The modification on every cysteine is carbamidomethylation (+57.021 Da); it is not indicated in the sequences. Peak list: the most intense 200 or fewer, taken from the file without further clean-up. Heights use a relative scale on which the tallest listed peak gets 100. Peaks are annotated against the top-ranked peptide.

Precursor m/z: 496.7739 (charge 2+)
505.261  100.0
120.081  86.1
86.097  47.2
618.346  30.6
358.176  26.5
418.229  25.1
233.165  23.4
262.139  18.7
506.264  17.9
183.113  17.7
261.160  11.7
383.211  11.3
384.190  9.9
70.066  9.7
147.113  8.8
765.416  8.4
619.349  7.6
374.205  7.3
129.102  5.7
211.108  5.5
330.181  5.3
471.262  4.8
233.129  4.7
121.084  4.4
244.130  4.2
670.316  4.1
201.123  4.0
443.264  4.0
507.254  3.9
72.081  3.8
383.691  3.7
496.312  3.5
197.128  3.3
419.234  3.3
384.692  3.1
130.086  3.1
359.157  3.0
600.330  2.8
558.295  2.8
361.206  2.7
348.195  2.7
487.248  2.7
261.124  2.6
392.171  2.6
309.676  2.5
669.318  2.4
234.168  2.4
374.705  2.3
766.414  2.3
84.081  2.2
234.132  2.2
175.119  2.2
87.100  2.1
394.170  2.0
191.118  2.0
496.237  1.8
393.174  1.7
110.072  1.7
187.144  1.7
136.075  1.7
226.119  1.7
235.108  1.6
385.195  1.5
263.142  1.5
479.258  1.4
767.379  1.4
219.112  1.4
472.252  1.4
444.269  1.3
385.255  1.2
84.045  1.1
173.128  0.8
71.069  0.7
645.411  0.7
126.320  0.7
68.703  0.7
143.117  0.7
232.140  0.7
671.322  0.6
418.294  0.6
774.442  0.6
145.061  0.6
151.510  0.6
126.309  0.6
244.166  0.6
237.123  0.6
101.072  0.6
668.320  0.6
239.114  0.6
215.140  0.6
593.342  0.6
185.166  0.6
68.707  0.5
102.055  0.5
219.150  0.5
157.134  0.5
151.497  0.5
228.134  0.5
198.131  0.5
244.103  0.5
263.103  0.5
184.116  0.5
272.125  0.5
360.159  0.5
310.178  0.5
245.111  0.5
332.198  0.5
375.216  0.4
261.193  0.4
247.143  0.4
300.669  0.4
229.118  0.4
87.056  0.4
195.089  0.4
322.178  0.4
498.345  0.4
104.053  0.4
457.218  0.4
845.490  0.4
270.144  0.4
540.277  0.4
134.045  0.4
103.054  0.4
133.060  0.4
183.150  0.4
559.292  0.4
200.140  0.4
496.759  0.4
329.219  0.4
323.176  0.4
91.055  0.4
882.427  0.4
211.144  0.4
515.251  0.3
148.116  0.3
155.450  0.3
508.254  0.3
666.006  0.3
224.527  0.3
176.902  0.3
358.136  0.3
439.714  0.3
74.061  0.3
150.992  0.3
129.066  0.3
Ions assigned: 147.113: y1, 262.139: y2, 361.206: y3, 418.229: y4, 505.261: y5, 618.346: y6, 309.676: y6^2+, 765.416: y7, 383.211: y7^2+, 228.134: b2, 129.102: y1-H2O, 130.086: y1-NH3, 244.130: y2-H2O, 245.111: y2-NH3, 487.248: y5-H2O, 600.330: y6-H2O, 300.669: y6-H2O^2+, 374.205: y7-H2O^2+, 211.108: b2-NH3, 358.176: b3-NH3, 471.262: b4-NH3, 558.295: b5-NH3, 101.072: a1, 200.140: a2, 145.061: internal SG, 173.128: internal LS-CO, 183.113: internal LS-H2O, 201.123: internal LS, 219.150: internal VF-CO, 233.165: internal FL-CO, 247.143: internal VF, 261.160: internal FL, 272.125: internal GVD, 359.157: internal SGVD, 72.081: V immonium, 84.045: Q-NH3 immonium, 84.081: K-NH3 immonium, 86.097: L/I immonium, 120.081: F immonium, 87.100: L/I immonium iso1, 121.084: F immonium iso1, 148.116: y1 iso1, 184.116: internal LS-H2O iso1, 234.168: internal FL-CO iso1, 263.142: y2 iso1, 310.178: y6^2+ iso1, 360.159: internal SGVD iso1, 374.705: y7-H2O^2+ iso1, 419.234: y4 iso1, 506.264: y5 iso1, 619.349: y6 iso1, 766.414: y7 iso1
Proposed peptides:
1. QVFLSGVDK [99%]
PTMs: none; Error: -0.6 ppm; Explained intensity: 81%; Protein: ADP/ATP translocase (PSYICH_LOCUS1589, A0A9P0G7R3); Protein's organism: Psylliodes chrysocephalus

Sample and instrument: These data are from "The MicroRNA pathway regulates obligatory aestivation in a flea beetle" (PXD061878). Taxonomy: Psylliodes chrysocephalus. Recorded for this sample: material: whole body, adult females (pool of 4). The digest was prepared with trypsin. Mass spectrometer Q Exactive, fragmentation HCD.